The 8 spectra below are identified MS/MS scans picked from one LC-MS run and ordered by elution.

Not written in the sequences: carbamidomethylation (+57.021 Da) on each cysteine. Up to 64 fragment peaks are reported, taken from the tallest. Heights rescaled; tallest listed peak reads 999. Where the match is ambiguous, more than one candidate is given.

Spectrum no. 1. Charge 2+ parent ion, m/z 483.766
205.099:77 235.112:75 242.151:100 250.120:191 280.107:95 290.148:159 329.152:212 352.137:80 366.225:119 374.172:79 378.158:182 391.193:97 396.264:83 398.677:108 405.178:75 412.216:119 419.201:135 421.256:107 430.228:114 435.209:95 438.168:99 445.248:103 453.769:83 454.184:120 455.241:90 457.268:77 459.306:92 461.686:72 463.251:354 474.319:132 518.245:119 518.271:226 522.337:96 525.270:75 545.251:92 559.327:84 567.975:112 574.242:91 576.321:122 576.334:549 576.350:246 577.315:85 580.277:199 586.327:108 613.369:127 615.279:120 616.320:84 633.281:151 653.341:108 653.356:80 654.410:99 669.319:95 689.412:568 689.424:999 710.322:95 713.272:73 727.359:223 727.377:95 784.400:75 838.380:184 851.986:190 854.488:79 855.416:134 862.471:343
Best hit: NYILGGTTK
P(correct): 90%
Explained intensity: 25%
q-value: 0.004
Observed mass: 965.517 Da
Assigned peaks: 250.120 -> a2, 374.172 -> b3-NH3, 391.193 -> b3, 445.248 -> y5-H2O, 463.251 -> y5, 576.334 -> y6, 689.424 -> y7

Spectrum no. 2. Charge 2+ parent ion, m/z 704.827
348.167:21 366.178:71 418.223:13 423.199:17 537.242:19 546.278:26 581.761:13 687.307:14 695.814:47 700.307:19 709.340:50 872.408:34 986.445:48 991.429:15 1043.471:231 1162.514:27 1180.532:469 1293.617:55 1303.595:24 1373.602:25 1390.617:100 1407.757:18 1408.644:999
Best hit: DIHGNYYQWGR
P(correct): 99%
Explained intensity: 91%
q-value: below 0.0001
Observed mass: 1407.639 Da
Assigned peaks: 348.167 -> b3-H2O, 366.178 -> b3, 418.223 -> y3, 423.199 -> b4, 537.242 -> b5, 546.278 -> y4, 695.814 -> prec-H2O²⁺, 700.307 -> b6, 709.340 -> y5, 872.408 -> y6, 986.445 -> y7, 991.429 -> b8, 1043.471 -> y8, 1180.532 -> y9, 1293.617 -> y10, 1408.644 -> prec

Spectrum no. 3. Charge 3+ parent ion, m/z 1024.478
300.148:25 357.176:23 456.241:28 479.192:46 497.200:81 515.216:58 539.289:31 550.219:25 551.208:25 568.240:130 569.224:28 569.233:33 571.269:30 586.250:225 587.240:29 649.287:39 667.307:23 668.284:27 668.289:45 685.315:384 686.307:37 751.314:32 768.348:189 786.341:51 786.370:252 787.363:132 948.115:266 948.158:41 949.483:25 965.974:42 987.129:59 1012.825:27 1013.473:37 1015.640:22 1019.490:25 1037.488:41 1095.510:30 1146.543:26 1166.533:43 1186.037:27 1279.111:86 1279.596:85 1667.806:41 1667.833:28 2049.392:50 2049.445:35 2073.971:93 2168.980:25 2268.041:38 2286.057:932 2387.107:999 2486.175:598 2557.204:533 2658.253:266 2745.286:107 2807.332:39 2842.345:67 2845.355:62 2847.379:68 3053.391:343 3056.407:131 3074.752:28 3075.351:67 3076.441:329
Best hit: NDPSTAVTPDGSFDNGIITHEYGHGISNR
P(correct): 90%
Explained intensity: 72%
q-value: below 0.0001
Observed mass: 3070.412 Da
Assigned peaks: 357.176 -> int. PSTA, 497.200 -> b5-H2O, 515.216 -> b5, 568.240 -> b6-H2O, 569.224 -> b6-NH3, 586.250 -> b6, 667.307 -> b7-H2O, 668.289 -> b7-NH3, 685.315 -> b7, 768.348 -> b8-H2O, 786.370 -> b8, 948.115 -> y27³⁺, 1037.488 -> y19²⁺, 1166.533 -> b22²⁺, 1186.037 -> b23-H2O²⁺, 1279.111 -> y24²⁺, 1667.833 -> y15, 2073.971 -> y19, 2168.980 -> b21, 2268.041 -> y21-H2O, 2286.057 -> y21, 2387.107 -> y22, 2486.175 -> y23, 2557.204 -> y24, 2658.253 -> y25, 2745.286 -> y26, 2842.345 -> y27

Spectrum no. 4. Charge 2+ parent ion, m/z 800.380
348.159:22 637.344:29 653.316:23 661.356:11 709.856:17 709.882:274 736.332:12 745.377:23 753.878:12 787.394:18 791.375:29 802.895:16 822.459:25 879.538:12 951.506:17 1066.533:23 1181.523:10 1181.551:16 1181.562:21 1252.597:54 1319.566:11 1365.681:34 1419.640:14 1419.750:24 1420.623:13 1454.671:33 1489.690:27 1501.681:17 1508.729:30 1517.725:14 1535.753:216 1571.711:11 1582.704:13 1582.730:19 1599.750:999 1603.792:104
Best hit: M(ox)SLADDEGKYWLR
P(correct): 90%
Explained intensity: 56%
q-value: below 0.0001
Observed mass: 1598.745 Da
Assigned peaks: 348.159 -> b3, 637.344 -> y4, 791.375 -> prec-H2O²⁺, 822.459 -> y6, 951.506 -> y7, 1066.533 -> y8, 1181.562 -> y9, 1252.597 -> y10, 1365.681 -> y11, 1599.750 -> prec

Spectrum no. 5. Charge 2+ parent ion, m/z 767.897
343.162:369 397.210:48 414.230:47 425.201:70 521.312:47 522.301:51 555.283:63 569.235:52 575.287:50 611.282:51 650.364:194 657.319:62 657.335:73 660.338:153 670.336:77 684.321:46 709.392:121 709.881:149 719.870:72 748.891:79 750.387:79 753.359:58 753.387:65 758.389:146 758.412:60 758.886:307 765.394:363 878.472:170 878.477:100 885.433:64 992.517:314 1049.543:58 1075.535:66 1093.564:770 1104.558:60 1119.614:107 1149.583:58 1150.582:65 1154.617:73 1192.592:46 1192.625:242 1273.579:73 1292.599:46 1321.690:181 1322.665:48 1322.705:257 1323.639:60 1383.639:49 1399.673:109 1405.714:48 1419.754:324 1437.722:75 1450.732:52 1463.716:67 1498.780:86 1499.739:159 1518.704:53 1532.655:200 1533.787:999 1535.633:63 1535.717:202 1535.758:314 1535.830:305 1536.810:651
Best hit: VNEVTNLDQFTVR
P(correct): 99%
Explained intensity: 34%
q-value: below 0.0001
Observed mass: 1533.779 Da
Assigned peaks: 343.162 -> b3, 425.201 -> b4-NH3, 522.301 -> y4, 650.364 -> y5, 657.319 -> b6, 753.387 -> b7-NH3, 758.886 -> prec-H2O²⁺, 765.394 -> y6, 878.472 -> y7, 885.433 -> b8, 992.517 -> y8, 1093.564 -> y9, 1192.625 -> y10, 1321.690 -> y11

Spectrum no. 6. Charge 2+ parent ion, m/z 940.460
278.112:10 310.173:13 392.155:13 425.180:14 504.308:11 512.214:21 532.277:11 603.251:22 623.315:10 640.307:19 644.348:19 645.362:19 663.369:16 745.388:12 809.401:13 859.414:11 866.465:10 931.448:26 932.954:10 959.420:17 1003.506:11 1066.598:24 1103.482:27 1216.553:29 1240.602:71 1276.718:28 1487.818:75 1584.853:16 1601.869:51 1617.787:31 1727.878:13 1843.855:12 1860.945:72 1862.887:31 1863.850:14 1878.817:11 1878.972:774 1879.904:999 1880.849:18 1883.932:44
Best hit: NFYSKPIASFNWDYK
P(correct): 90%
Explained intensity: 45%
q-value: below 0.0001
Observed mass: 1878.905 Da
Assigned peaks: 310.173 -> y2, 425.180 -> b3, 512.214 -> b4, 640.307 -> b5, 931.448 -> prec-H2O²⁺, 959.420 -> y7, 1240.602 -> y10, 1879.904 -> prec

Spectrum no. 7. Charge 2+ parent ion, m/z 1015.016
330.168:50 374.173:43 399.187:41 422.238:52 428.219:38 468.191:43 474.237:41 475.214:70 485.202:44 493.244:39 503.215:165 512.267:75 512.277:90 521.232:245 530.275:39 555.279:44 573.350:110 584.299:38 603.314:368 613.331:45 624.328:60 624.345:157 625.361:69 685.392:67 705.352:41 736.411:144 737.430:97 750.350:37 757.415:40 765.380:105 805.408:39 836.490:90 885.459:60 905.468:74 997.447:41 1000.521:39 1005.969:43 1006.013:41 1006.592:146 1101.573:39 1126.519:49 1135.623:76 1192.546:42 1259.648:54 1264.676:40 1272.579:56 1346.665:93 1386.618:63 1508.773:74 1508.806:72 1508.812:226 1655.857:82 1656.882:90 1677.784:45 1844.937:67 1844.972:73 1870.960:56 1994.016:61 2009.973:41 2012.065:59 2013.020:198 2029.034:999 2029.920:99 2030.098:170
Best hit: GTTNFPFEEGIVLTTGFAK
P(correct): 99%
Explained intensity: 39%
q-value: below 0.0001
Observed mass: 2028.017 Da
Assigned peaks: 374.173 -> b4, 422.238 -> y4, 493.244 -> a5, 503.215 -> b5-H2O, 521.232 -> b5, 624.328 -> y6, 737.430 -> y7, 836.490 -> y8, 885.459 -> y16²⁺, 1006.013 -> prec-H2O²⁺, 1006.592 -> y10, 1135.623 -> y11, 1264.676 -> y12, 1508.806 -> y14, 1655.857 -> y15, 1870.960 -> y17, 2029.034 -> prec

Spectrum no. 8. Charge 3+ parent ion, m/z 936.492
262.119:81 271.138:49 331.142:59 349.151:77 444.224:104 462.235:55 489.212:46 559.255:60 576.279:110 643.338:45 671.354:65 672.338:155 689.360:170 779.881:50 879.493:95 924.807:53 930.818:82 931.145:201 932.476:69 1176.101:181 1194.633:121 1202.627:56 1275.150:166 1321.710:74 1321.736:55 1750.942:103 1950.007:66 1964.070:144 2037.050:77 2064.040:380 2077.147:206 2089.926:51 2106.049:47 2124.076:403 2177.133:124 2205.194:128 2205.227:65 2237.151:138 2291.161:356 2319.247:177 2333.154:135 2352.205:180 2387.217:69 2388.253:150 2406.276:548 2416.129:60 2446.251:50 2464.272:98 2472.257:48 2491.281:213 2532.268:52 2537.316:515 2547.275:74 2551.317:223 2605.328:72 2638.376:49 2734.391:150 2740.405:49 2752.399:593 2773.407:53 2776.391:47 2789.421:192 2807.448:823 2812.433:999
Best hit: GNVMSNQINVSELVKGEYIITIEEK
P(correct): 85%
Explained intensity: 33%
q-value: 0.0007
Observed mass: 2806.454 Da
Assigned peaks: 271.138 -> b3, 489.212 -> b5, 930.818 -> prec-NH3³⁺, 931.145 -> prec-NH3³⁺ isotope, 1194.633 -> y10, 1750.942 -> y15, 1964.070 -> y17, 2077.147 -> y18, 2205.194 -> y19, 2319.247 -> y20, 2388.253 -> y21-H2O, 2406.276 -> y21, 2532.268 -> b23, 2537.316 -> y22, 2807.448 -> prec

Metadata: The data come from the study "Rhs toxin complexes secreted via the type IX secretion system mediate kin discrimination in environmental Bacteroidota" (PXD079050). Sample from Chryseobacterium nematophagum. Conditions of this sample: material: culture supernatant (secreted proteins); genotype: wild type; time: overnight culture; extract: TCA precipitation. Enzyme: trypsin. Instrument for these spectra: timsTOF HT.